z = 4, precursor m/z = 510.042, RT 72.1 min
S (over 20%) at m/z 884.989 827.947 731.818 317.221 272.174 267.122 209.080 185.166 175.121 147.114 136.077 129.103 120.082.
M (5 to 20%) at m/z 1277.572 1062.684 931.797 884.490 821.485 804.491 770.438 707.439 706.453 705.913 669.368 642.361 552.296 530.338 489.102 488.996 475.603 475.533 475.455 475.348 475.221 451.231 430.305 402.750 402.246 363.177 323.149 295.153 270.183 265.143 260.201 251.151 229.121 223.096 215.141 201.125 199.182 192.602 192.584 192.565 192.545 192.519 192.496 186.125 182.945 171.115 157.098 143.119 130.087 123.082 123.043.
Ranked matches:
- IGVLDEGKM[+31.9898]KLDYILGLK | 85%
- something unlisted | 15%
Molecular formula: C92H157N21O28S
Theoretical neutral mass: 2036.1228 Da
Explained intensity: 40%
Cleavages seen: 12 of 17
Protein match: Small ribosomal subunit protein uS4 (RPS9, P46781)
Location: 84-101
Taxon: Homo sapiens
Explained peaks: y1-H2O = 129.103 | y1-NH3 = 130.087 | immonium Y = 136.077 | a2 = 143.119 | y1 = 147.114 | b2 = 171.115 | y2 = 260.201 | b3 = 270.183 | y3 = 317.221 | y7-H2O 2+ = 402.246 | y4 = 430.305 | b10 2+ = 552.296 | y12 2+ = 705.913 | y6 = 706.453 | y13 2+ = 770.438 | y7 = 821.485 | y14 2+ = 827.947 | y15 2+ = 884.490 | y15 2+ isotope = 884.989

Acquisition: Sample from Homo sapiens. Recorded for this sample: strain: HEK293T; material: cells; genotype: stable expression of C-terminal SFB-tagged SLX4IP; treatment: untreated; extract: tandem affinity purification (streptavidin and S-protein beads). The enzyme used for digestion was trypsin. MS2 spectra: HCD, acquired on Q Exactive.